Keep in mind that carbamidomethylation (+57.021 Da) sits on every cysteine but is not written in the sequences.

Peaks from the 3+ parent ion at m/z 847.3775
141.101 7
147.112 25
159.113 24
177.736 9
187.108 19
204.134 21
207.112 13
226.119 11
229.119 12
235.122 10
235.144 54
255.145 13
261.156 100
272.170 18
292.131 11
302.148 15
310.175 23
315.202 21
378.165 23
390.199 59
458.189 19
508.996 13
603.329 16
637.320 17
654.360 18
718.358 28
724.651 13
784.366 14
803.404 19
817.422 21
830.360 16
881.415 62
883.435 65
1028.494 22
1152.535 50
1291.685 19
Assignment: SVAELHM[+15.9949]VPGMNDDFYDLM[+15.9949]APR (90%)
Chemical formula: C109H166N28O36S3; Calculated mass: 2539.1182 Da; Mass error: -2.9 ppm; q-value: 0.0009; Taxon: Bdellovibrio bacteriovorus; Measured neutral mass: 2539.111 Da; Order not shown by the fragments: S1-V2, A3-H6, P9-D14, L18-A20, P21-R22
Marked peaks:
m/z 159.113: a2
m/z 187.108: b2
m/z 255.145: y2-NH3
m/z 272.170: y2
m/z 603.329: y5
m/z 637.320: b6
m/z 654.360: y6-CH4SO
m/z 718.358: y6
m/z 784.366: b7
m/z 817.422: y7-CH4SO
m/z 830.360: b15(2+)
m/z 881.415: y7
m/z 883.435: b8
m/z 1028.494: y8

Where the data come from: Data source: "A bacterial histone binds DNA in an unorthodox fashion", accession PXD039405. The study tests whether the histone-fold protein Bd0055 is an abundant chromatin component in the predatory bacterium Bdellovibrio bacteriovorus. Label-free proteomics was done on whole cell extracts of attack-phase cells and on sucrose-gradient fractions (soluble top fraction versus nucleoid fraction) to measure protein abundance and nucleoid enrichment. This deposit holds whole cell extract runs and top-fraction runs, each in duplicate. Digestion of the proteins employed trypsin. Fragmentation was done with HCD.